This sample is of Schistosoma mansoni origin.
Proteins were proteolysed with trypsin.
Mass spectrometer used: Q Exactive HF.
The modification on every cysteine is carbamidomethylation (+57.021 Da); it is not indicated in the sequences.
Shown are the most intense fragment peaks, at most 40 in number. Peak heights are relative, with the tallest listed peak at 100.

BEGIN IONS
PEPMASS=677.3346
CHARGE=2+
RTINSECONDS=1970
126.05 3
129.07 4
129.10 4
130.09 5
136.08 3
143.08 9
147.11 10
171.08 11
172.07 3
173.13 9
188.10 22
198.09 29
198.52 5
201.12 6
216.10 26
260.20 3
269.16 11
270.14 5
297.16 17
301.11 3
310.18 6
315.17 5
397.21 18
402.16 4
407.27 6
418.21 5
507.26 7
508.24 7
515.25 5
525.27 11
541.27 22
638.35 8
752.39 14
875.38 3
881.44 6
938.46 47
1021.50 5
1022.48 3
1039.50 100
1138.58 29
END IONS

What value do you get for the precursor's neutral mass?
That works out to 1352.655 Da: (m/z − 1.00728) × 2.

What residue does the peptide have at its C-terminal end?
Lysine, i.e. K.

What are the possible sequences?
NTVTGENLQSYK - 99%

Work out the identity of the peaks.
129.10 y1-H2O, 130.09 y1-NH3, 136.08 Y immonium, 147.11 y1, 173.13 internal TV-CO, 188.10 a2, 198.09 b2-H2O, 201.12 internal TV, 216.10 b2, 297.16 b3-H2O, 301.11 internal GEN, 310.18 y2, 315.17 b3, 397.21 y3, 402.16 internal TGEN, 507.26 y4-H2O, 508.24 y4-NH3, 525.27 y4, 638.35 y5, 752.39 y6, 881.44 y7, 938.46 y8, 1022.48 y9-NH3, 1039.50 y9, 1138.58 y10

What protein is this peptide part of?
CLASP_N domain-containing protein (A0A3Q0KPP7), residues 298 to 309.

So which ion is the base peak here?
Peak m/z 1039.50 -> y9: the last 9 residues (TGENLQSYK), charge 1+.